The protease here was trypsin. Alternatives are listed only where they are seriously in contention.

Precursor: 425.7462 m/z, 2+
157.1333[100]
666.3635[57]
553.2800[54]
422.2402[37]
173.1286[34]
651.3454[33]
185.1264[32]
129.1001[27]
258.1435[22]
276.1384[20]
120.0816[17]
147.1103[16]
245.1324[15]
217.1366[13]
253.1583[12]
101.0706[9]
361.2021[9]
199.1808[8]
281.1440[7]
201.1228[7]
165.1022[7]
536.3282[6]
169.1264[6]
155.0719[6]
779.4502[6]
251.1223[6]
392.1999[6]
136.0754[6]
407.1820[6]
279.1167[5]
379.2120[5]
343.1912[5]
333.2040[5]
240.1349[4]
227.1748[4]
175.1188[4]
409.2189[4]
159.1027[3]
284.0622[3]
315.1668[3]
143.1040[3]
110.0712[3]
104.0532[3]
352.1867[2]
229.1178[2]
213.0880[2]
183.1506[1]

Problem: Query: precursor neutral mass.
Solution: 849.478 Da, found by subtracting 1.00728 from the m/z and multiplying the difference by 2.

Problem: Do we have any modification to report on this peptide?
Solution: No.

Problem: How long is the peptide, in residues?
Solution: Length: 7 residues.

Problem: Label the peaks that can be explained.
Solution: y1 (147.11) | y3 (422.24) | y4 (553.28) | y5 (666.36) | y6 (779.45) | b2 (185.13) | y2-NH3 (258.14) | a2 (157.13) | internal LI-CO (199.18) | internal IM-CO (217.14) | internal LI (227.17) | internal IM (245.13) | internal MF-CO (251.12) | internal MF (279.12) | internal IMF (392.20) | immonium Q (101.07) | immonium M (104.05) | immonium F (120.08)

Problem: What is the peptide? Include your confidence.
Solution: ALIMFQK
Estimated probability: 98%

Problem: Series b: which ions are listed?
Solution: b2.

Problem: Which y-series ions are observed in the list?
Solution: y1, y3, y4, y5 and y6.

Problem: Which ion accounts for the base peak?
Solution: m/z 157.1333 is labelled a2, which refers to the first 2 residues (AL), charge 1+, minus CO.

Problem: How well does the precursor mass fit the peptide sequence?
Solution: The theoretical value, m/z 425.7464, yields a relative error of -0.5 ppm.